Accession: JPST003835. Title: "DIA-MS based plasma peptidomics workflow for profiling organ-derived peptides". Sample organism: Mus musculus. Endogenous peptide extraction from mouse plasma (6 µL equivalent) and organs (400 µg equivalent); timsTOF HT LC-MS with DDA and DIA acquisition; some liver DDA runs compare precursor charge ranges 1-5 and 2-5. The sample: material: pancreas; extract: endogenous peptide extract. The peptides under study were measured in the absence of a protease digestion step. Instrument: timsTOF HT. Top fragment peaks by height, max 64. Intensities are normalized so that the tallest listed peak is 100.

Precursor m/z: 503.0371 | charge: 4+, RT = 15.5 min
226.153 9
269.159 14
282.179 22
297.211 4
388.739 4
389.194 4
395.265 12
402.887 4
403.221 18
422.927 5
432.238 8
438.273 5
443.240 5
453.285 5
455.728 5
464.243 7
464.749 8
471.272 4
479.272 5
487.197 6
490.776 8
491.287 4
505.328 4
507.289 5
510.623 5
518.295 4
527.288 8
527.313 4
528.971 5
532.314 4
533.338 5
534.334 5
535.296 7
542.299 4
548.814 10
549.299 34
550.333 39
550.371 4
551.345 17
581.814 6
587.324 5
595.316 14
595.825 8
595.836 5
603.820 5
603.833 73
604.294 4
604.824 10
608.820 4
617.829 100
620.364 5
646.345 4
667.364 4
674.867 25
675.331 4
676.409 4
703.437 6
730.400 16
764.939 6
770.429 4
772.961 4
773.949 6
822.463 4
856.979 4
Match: MTRDVAPRIGHPKPALLH
Probability correct: 90%
Chemical formula: C89H149N29O22S; Calculated monoisotopic mass: 2008.1153 Da; Share of listed intensity explained: 43%; Cleavages seen: 7 of 17; Species: Mus musculus; Observed mass: 2008.119 Da
Annotated peaks:
* 269.16 = y2
* 282.18 = int PAL
* 389.19 = b3
* 395.27 = int PALL
* 453.29 = y4
* 455.73 = b8-NH3(2+)
* 464.24 = b8(2+)
* 464.75 = b8(2+) 13C
* 487.20 = b4-NH3
* 549.30 = b10(2+)
* 550.33 = y5
* 608.82 = b11-H2O(2+)
* 617.83 = b11(2+)
* 730.40 = b13(2+)
* 770.43 = b14-NH3(2+)